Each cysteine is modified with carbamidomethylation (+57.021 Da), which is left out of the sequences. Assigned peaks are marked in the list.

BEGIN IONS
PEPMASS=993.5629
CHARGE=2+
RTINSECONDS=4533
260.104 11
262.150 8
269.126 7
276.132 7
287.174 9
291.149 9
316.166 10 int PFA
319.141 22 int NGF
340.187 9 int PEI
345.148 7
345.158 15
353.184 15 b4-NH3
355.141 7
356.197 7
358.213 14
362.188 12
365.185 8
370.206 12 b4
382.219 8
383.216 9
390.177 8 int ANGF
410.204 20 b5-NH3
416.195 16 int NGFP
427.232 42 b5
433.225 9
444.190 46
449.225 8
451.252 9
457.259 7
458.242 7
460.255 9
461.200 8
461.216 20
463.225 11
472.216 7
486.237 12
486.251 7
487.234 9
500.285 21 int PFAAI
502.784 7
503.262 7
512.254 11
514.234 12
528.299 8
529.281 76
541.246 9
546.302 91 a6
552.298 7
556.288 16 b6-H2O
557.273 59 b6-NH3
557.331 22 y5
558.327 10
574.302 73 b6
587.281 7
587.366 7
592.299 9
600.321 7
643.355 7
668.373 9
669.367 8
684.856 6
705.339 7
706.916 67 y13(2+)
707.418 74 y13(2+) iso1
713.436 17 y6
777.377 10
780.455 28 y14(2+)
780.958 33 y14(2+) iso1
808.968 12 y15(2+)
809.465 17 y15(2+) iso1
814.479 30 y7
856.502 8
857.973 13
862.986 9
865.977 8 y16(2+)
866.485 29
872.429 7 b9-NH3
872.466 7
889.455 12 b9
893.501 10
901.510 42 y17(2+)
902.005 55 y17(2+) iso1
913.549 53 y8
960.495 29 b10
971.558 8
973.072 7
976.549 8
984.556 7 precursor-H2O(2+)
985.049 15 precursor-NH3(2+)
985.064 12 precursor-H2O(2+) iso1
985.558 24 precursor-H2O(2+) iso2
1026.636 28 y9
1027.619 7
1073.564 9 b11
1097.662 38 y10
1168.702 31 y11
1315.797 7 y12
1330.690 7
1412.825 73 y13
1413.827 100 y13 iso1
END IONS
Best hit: AIANGFPFAAIVTRPEIAK
Probability: 0.99
PTMs: none | Precursor mass error: +0.7 ppm | Intensity explained: 66% | Bond coverage: 13 of 18 | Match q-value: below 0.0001 | Residues whose order the peaks leave open: A1-I2, P15-K19

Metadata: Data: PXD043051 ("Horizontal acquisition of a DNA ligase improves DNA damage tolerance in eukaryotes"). The sample was obtained from Adineta vaga. Sample details: material: whole animal soluble protein extract. Digest: trypsin. Run on timsTOF Pro.